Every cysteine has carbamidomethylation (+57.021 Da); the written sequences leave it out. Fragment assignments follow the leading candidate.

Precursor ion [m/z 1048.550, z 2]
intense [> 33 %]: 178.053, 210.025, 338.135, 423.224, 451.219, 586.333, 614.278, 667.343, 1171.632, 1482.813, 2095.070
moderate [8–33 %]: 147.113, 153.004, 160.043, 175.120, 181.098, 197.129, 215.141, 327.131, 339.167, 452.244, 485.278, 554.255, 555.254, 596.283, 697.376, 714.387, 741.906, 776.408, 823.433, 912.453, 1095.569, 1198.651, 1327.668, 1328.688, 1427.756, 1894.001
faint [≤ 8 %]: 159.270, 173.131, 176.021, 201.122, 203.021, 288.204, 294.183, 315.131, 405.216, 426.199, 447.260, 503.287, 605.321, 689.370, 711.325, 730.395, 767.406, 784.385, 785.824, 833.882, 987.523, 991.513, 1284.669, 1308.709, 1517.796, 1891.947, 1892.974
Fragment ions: 147.113 y1; 181.098 a2; 338.135 b3; 423.224 a4; 451.219 b4; 485.278 y4-H2O; 503.287 y4; 596.283 b5-H2O; 614.278 b5; 667.343 b12-H2O++; 711.325 b6; 741.906 y13++; 823.433 y14++; 1171.632 y10; 1482.813 y13
Rank 1: [-17.0265]-QPEIYPTIPSNKIEDQLK
Reliability: high
PTMs: cyclisation to pyroglutamate on the N-terminus
Molecular formula: C95H150N22O31
Intensity explained: 41%
Bond coverage: 7 of 17
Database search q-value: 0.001
From protein: Translocation protein SEC62 (SEC62, P21825)
Protein positions: 68-85
Taxon: Saccharomyces cerevisiae
Order not shown by the fragments: Q1-E3, T7-I8, P9-E14, D15-L17

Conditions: The study covers Chlamydomonas reinhardtii and Saccharomyces cerevisiae. Digestion enzyme: trypsin. The instrument was Q Exactive HF. Charge deconvolution was applied to those fragments whose charge was readable.